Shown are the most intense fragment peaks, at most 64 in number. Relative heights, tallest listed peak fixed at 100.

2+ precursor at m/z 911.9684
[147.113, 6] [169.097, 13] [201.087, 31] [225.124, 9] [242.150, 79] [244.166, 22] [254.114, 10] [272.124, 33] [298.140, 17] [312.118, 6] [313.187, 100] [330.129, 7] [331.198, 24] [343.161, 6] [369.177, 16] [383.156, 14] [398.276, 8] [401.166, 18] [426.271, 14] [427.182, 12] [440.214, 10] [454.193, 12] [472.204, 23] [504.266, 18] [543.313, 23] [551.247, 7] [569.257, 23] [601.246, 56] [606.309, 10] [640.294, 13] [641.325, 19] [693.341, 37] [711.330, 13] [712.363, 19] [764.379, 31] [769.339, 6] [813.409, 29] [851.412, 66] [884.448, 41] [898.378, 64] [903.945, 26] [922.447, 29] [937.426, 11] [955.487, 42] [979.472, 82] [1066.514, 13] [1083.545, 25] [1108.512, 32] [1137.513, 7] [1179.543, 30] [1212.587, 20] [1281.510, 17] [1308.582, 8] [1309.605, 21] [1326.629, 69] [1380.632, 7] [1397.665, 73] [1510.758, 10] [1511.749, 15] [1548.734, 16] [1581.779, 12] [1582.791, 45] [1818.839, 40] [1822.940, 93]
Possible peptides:
- LQALANEQAATAHEVEK: near certain, 99%
Elemental formula: C77H127N23O28
Calculated mass: 1821.9221 Da
Error: +0.1 ppm
Intensity explained: 43%
Bond coverage: 13 of 16
Source protein: Kinectin 1 (Ktn1, F8VQC7)
Order not shown by the fragments: L1-Q2, E14-E16
Ions assigned:
y1: 147.113
y4: 504.266
y5: 641.325
y6: 712.363
y7: 813.409
y8: 884.448
y9: 955.487
y10: 1083.545
y11: 1212.587
y12: 1326.629
y13: 1397.665
y14: 1510.758
y15: 1581.779
b2: 242.150
b3: 313.187
b4: 426.271
y10-17: 1066.514
y12-17: 1309.605
y13-17: 1380.632
b2-17: 225.124
a4: 398.276
prec: 1822.940
y14+i: 1511.749

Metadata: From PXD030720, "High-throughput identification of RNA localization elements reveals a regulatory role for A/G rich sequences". Sample origin: Mus musculus. Sample conditions: material: RNA pull-down eluate from differentiated neuronal cell lysate; extract: desthiobiotinylated RNA affinity purification. Digestion enzyme: trypsin. The mass spectrometer used for acquisition was Q Exactive HF. Fragment m/z values are singly charged equivalents where a charge could be assigned, and as recorded otherwise.